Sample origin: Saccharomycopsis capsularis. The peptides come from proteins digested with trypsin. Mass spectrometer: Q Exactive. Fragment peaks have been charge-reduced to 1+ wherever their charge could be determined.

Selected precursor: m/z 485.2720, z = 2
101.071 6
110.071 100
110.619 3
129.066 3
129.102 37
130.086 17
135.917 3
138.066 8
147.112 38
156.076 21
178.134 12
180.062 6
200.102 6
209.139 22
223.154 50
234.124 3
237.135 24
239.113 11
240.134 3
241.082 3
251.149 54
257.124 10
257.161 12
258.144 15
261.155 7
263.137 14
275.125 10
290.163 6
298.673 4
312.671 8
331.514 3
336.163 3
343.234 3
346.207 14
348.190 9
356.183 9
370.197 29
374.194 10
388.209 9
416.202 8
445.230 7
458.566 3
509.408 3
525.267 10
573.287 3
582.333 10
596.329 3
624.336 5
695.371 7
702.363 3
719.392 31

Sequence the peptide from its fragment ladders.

The precursor, m/z 485.2720 with charge state 2+, has neutral mass 968.529 Da.

Reading the y ions from the C-terminus, with water plus a proton (19.018) as the start:
y1 147.112: +128.094 = K
y3 346.207: +199.095 = a gap that could be A + Q
y5 582.333: +236.126 = a gap that could be H + V
y6 719.392: +137.059 = H
Beyond the last y ion, up to the whole peptide (MH+): 250.14 = a gap that could be H + L/I

From the N-terminus, the b series, with one proton (1.007) as its origin:
b2 251.149: +250.142 = a gap that could be H + L/I
b3 388.209: +137.060 = H
b4 525.267: +137.058 = H
b5 624.336: +99.069 = V
b6 695.371: +71.035 = A
Subtract the last b ion from the whole peptide (MH+, less water): 256.16 = a gap that could be K + Q

From b 695.371, y 147.112 and the neutral mass: 128.06 = Q

Reading, N- to C-terminus: {250.142}HHVAQK (unresolved stretches are given as masses).

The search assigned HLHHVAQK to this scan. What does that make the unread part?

HL accounts for the 250.142 gap (calc. 250.143).
Whole peptide: calculated 968.530 Da, measured 968.529.

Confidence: 98%
Peak identities:
mz,ion
101.071,imm Q
110.071,imm H
129.102,y1-H2O
130.086,y1-NH3
147.112,y1
200.102,AQ internal
209.139,HV-CO internal
223.154,a2
237.135,HV internal
251.149,b2
257.161,y2-H2O
258.144,y2-NH3
263.137,b4^2+
275.125,HH internal
312.671,b5^2+
346.207,y3
348.190,b6^2+
370.197,b3-H2O
374.194,HHV internal
388.209,b3
445.230,HHVA internal
525.267,b4
582.333,y5
624.336,b5
695.371,b6
702.363,y6-NH3
719.392,y6